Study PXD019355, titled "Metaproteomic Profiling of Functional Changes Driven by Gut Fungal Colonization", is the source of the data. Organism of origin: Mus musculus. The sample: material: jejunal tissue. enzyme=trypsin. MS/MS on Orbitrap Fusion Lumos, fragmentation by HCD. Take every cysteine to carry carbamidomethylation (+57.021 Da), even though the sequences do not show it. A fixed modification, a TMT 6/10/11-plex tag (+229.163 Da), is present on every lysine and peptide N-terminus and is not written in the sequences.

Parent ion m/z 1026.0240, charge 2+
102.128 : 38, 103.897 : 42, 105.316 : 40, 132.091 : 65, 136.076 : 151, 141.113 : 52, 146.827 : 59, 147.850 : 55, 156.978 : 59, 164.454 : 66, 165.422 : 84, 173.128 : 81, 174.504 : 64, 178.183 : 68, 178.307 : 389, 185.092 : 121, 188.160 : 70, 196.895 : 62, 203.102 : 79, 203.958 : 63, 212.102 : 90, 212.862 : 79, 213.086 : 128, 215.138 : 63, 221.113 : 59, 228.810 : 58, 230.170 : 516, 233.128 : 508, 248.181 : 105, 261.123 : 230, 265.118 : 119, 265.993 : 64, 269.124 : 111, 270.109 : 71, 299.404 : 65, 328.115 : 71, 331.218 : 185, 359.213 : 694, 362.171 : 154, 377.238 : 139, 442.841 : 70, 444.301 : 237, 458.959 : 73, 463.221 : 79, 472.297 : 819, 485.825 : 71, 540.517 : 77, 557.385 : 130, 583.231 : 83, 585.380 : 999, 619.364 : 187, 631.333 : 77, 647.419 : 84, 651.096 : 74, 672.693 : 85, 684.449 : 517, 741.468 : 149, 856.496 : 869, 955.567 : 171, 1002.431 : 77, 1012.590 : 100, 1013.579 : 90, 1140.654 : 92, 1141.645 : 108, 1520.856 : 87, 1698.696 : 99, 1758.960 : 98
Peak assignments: 221.11 [y2], 359.21 [b1], 472.30 [b2], 585.38 [b3], 684.45 [b4], 741.47 [b5], 856.50 [b6], 955.57 [b7], 1012.59 [b8], 1140.65 [b9], 203.10 [y2-H2O], 463.22 [y4-H2O], 331.22 [a1], 444.30 [a2], 557.39 [a3], 185.09 [int(DP-CO)], 213.09 [int(DP)], 233.13 [int(PY-CO)], 261.12 [int(PY)], 265.12 [int(YT)], 328.12 [int(DDP)], 362.17 [int(PYT)], 136.08 [imm. Y], 230.17 [intact tag]
Candidate: EILVGDVGQTVDDPYTT
How sure: 99%
Elemental formula: C87[13C]4H144N19[15N]O33
Theoretical neutral mass: 2050.0309 Da
Bond coverage: 10 of 16
Source protein: Cofilin-1 (Cfl1, P18760)
Position in protein: 54-70
Protein's organism: Mus musculus
Stretches of unproven order: T10-Y15